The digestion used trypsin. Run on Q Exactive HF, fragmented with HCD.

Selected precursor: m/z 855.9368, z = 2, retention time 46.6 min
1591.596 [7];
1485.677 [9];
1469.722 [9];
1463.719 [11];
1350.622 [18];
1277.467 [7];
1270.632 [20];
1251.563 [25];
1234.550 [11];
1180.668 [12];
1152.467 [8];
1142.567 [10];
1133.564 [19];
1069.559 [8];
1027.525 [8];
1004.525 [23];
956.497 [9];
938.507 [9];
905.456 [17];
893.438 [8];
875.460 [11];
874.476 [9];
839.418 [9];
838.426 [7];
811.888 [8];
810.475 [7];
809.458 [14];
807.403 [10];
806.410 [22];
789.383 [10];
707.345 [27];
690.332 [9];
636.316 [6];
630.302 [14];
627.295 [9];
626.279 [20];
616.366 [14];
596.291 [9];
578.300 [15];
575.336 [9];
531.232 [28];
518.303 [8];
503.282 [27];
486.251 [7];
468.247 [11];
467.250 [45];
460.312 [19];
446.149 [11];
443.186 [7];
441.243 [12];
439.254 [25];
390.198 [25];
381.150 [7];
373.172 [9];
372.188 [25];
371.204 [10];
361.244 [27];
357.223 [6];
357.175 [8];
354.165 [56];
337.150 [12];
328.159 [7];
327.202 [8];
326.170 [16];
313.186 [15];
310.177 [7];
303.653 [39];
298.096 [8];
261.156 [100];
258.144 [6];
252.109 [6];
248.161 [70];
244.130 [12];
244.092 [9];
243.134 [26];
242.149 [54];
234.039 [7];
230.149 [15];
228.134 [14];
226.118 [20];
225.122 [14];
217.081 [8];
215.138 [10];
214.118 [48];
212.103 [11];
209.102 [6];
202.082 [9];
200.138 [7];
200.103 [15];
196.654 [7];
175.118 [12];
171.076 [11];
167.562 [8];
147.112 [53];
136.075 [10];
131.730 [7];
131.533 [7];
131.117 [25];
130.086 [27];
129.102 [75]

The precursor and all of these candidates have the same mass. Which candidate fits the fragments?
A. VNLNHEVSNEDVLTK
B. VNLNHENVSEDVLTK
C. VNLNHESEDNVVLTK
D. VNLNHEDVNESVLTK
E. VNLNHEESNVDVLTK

A, VNLNHEVSNEDVLTK. Matched fragment ions of the b and y series: 20 for A, 18 for B, 17 for C, 17 for D and 18 for E.

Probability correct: 99%
Matched peaks: y1-H2O = 129.102; y1-NH3 = 130.086; y1 = 147.112; b2 = 214.118; y2-H2O = 230.149; y2 = 248.161; b3-NH3 = 310.177; b3 = 327.202; y3 = 361.244; int NHE = 381.150; b4 = 441.243; int SNED = 446.149; y4 = 460.312; y5 = 575.336; b5 = 578.300; b11^2+ = 626.279; y11-NH3^2+ = 627.295; b6 = 707.345; b7-NH3 = 789.383; b7 = 806.410; b8 = 893.438; y8 = 905.456; y9 = 1004.525; y10 = 1133.564; b11 = 1251.563; y11 = 1270.632; b12 = 1350.622; b13 = 1463.719